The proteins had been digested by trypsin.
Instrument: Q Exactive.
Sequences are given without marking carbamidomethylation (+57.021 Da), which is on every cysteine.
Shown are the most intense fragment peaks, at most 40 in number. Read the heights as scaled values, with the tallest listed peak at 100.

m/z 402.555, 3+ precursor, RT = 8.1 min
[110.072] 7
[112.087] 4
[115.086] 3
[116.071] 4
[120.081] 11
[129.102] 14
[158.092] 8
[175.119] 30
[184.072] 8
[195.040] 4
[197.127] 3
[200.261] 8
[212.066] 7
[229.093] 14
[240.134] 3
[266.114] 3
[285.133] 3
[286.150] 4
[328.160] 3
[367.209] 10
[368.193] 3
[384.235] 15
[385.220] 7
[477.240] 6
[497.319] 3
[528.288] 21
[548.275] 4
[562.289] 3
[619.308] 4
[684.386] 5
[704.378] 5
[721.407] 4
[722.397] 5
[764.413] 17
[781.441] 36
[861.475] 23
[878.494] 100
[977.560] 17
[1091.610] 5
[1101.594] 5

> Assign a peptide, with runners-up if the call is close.
NNVPPRPAGQR (0.99)

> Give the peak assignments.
[(112.087, "imm. R-NH3"), (158.092, "y1-NH3"), (175.119, "y1"), (197.127, "VP internal"), (212.066, "b2-NH3"), (229.093, "b2"), (286.150, "y2-NH3"), (328.160, "b3"), (528.288, "y5"), (684.386, "y6"), (764.413, "y7-NH3"), (781.441, "y7"), (861.475, "y8-NH3"), (878.494, "y8"), (977.560, "y9"), (1091.610, "y10")]

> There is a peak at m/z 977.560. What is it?
m/z 977.560 is y9: the last 9 residues (VPPRPAGQR), charge 1+.